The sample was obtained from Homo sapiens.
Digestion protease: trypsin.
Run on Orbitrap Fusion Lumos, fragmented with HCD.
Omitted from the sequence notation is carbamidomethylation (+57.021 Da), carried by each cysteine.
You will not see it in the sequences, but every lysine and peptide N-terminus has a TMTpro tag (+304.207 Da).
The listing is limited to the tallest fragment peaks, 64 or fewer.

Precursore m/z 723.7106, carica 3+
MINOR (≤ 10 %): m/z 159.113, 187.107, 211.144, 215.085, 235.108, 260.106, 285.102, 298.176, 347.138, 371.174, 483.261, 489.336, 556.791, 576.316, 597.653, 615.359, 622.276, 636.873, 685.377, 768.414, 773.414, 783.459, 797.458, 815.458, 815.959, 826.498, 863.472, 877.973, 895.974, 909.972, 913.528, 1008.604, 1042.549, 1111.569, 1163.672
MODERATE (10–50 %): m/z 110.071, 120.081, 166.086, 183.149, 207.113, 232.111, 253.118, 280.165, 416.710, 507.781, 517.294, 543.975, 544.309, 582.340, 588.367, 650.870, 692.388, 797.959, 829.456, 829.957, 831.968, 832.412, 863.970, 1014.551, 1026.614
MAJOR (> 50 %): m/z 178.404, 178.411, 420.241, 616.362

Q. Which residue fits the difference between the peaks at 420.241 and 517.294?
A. The gap amounts to 97.053; the matching residue is proline (P) at residue mass 97.053.

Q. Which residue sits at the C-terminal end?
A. Phenylalanine (F).

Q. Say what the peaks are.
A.
166.086  y1 +F
253.118  y2 +S
420.241  b1 +D
517.294  b2 +P
616.362  b3 +V
826.498  b5 +PL
913.528  b6 +S
1026.614  b7 +I
1163.672  b8 +H
582.340  b8^2
650.870  b9^2 +H
829.456  b12^2 +M[Oxidation]PI
235.108  y2-18
1008.604  b7-18
588.367  a3
159.113  VS-28 internal
183.149  PL-28 internal
187.107  VS internal
211.144  PL internal
232.111  CV-28 internal
260.106  CV internal
280.165  PLS-18 internal
285.102  HM[Oxidation] internal
298.176  PLS internal
347.138  CVS internal
371.174  PIC internal
685.377  PLSIHH internal
110.071  imm(H)
120.081  imm(F)
829.957  b12^2 13C

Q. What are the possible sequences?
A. {"DPVPLSIHHM[Oxidation]PICVSF": "95%"}

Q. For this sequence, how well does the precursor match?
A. The theoretical m/z is 723.7100, which gives an error of +0.8 ppm.